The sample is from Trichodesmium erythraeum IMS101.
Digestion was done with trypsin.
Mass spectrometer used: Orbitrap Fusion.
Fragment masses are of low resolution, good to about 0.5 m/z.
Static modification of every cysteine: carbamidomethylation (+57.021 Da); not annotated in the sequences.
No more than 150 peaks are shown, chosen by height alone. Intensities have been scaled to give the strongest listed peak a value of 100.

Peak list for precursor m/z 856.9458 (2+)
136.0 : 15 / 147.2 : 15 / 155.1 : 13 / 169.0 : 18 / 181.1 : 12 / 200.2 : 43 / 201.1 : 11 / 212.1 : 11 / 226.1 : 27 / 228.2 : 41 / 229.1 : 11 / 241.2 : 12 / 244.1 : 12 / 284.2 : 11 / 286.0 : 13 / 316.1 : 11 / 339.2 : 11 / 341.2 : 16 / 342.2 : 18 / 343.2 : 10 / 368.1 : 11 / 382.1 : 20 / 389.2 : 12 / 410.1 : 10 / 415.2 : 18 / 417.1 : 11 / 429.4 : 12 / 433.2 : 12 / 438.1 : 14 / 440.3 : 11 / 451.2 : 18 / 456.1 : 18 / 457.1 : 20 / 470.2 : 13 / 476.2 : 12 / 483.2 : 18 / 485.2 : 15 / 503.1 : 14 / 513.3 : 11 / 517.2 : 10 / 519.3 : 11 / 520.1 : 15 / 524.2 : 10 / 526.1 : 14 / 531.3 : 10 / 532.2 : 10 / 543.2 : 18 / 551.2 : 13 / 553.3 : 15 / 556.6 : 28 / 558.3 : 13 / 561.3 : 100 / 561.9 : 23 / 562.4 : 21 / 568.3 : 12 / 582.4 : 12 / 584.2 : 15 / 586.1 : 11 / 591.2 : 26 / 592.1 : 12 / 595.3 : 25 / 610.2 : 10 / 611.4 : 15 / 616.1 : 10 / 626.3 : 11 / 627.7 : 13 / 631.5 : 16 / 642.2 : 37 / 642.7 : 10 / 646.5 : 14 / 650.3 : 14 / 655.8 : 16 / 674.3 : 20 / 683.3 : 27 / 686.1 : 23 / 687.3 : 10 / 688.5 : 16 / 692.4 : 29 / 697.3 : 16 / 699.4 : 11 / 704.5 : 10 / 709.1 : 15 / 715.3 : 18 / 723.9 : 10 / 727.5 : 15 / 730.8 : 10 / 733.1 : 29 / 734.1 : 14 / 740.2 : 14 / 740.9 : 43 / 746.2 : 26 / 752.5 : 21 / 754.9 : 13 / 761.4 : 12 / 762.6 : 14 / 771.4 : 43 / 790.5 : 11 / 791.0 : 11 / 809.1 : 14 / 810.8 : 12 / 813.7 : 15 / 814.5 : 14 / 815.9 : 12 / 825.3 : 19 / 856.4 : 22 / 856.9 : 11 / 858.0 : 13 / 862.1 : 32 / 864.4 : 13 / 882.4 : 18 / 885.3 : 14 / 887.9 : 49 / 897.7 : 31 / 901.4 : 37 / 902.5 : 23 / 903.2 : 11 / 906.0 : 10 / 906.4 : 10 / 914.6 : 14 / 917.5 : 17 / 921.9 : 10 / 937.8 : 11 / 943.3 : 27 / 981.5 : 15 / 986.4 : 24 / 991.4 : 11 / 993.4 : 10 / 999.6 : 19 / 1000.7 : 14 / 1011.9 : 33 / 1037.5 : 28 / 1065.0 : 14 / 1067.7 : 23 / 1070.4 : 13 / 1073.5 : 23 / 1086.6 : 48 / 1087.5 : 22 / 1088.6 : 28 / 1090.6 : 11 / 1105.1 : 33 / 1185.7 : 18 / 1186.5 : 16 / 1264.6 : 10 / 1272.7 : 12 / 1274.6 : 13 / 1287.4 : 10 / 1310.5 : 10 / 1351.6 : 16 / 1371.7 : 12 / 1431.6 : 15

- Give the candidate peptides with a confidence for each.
  NINGEVSVEPIPGPYK - 98%

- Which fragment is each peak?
  136.0 -> immonium Y, 147.2 -> y1, 200.2 -> a2, 228.2 -> b2, 342.2 -> b3, 382.1 -> b4-NH3, 389.2 -> y3-H2O, 561.3 -> y5, 610.2 -> b6-NH3, 674.3 -> y6, 697.3 -> b7-NH3, 771.4 -> y7, 999.6 -> y9, 1000.7 -> y9+i, 1086.6 -> y10, 1087.5 -> y10+i, 1185.7 -> y11, 1186.5 -> y11+i, 1371.7 -> y13